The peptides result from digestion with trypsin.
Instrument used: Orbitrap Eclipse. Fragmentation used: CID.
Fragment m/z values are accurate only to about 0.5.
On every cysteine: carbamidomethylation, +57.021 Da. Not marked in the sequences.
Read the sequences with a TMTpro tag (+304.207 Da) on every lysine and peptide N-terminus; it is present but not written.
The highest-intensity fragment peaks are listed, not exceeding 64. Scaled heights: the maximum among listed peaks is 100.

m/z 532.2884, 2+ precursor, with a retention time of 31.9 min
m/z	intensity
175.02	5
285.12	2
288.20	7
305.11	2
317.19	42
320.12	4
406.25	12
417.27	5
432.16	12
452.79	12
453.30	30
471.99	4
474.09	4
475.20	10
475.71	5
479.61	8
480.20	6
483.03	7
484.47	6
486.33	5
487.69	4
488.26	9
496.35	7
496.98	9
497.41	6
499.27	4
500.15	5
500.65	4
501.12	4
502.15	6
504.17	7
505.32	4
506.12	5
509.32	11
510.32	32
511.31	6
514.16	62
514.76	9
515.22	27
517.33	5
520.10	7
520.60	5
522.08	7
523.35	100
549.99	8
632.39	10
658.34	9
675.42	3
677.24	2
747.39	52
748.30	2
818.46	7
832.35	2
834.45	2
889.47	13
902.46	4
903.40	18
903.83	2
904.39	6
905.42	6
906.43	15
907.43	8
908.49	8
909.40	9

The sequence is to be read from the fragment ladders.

The precursor appears at m/z 532.2884 with charge 2+; its neutral mass is 1062.562 Da.

Beginning at water plus a proton (19.018), read the y ions from the C-terminus:
y1 175.02: +156.00 = R
y3 317.19: +142.17 = perhaps A + A
y4 432.16: +114.97 = D
y6 658.34: +226.18 = maybe E + P, or L/I + L/I; order not shown
Going from the last y ion to the whole peptide (MH+): 405.23 = T with the terminal +304.21

b series from the N-terminal end, starting value H+ (1.007):
b1 406.25: +405.24 = T with the terminal +304.21
b3 632.39: +226.14 = maybe E + P, or L/I + L/I; order not shown
b4 747.39: +115.00 = D
b5 818.46: +71.07 = A
b6 889.47: +71.01 = A
From: last b ion; to: whole peptide (MH+ - H2O); difference: 156.09 = R

The steps fix T<226.14>DAAR, where a mass stands for residues that they leave open.

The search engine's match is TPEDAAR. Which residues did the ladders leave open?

226.14: PE, 226.095 by calculation
Peptide mass: 1062.563 Da (calculated).

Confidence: 98%
Fragment assignments:
ion	m/z
y1 +R	175.02
y3 +AA	317.19
y4 +D	432.16
y6 +PE	658.34
b1 +T	406.25
b3 +PE	632.39
b4 +D	747.39
b5 +A	818.46
b6 +A	889.47
a2	475.20
parent-18(2+)	523.35
b4 iso1	748.30